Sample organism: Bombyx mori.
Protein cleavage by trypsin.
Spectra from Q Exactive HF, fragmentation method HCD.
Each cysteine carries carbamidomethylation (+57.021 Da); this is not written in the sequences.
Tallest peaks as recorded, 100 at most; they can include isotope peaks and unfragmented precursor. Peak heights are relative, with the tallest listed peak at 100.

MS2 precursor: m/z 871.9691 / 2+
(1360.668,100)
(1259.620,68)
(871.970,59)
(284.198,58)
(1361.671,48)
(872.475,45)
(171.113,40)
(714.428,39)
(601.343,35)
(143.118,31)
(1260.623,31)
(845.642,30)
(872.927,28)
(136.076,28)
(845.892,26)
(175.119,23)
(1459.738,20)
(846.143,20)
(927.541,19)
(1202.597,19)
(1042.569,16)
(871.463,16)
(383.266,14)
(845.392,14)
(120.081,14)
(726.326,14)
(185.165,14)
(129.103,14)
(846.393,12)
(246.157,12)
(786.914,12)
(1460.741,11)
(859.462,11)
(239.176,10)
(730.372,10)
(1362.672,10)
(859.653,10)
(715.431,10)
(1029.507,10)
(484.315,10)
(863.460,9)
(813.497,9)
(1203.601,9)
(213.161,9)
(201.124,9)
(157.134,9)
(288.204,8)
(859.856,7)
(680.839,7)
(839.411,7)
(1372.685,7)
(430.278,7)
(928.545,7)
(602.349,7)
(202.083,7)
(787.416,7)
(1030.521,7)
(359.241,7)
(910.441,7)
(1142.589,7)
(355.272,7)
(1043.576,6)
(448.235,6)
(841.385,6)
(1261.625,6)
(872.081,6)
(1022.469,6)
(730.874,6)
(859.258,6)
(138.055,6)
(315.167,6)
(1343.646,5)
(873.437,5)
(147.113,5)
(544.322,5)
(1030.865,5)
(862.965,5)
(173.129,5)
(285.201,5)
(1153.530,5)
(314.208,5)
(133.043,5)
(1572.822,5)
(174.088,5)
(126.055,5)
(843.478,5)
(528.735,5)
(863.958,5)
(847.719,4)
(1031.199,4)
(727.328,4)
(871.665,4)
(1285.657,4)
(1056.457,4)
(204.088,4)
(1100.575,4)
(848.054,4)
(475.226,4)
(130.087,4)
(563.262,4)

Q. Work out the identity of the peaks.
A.
175.119  y1
246.157  y2
359.241  y3
430.278  y4
544.322  y5
601.343  y6
714.428  y7
813.497  y8
927.541  y9
1042.569  y10
1202.597  y11
1259.620  y12
1360.668  y13
680.839  y13++
1459.738  y14
730.372  y14++
1572.822  y15
786.914  y15++
171.113  b2
284.198  b3
383.266  b4
484.315  b5
1029.507  b10
1142.589  b11
1343.646  y13-NH3
143.118  a2
355.272  a4
862.965  precursor-H2O++
863.460  precursor-NH3++
871.970  precursor++
173.129  int VT-CO
185.165  int VL-CO
201.124  int VT
213.161  int VL
314.208  int LVT
133.043  immonium C(cam)
285.201  b3 iso1
602.349  y6 iso1
715.431  y7 iso1
730.874  y14++ iso1
787.416  y15++ iso1
863.958  precursor-NH3++ iso1
872.475  precursor++ iso1
928.545  y9 iso1
1043.576  y10 iso1
1203.601  y11 iso1
1260.623  y12 iso1
1261.625  y12 iso2
1361.671  y13 iso1
1362.672  y13 iso2
1460.741  y14 iso1

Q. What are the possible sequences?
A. AVLVTGCDNVLGNALAR, probability 99%

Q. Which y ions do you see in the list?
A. y1, y2, y3, y4, y5, y6, y7, y8, y9, y10, y11, y12, y13, y14 and y15.

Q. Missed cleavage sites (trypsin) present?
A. Count: 0.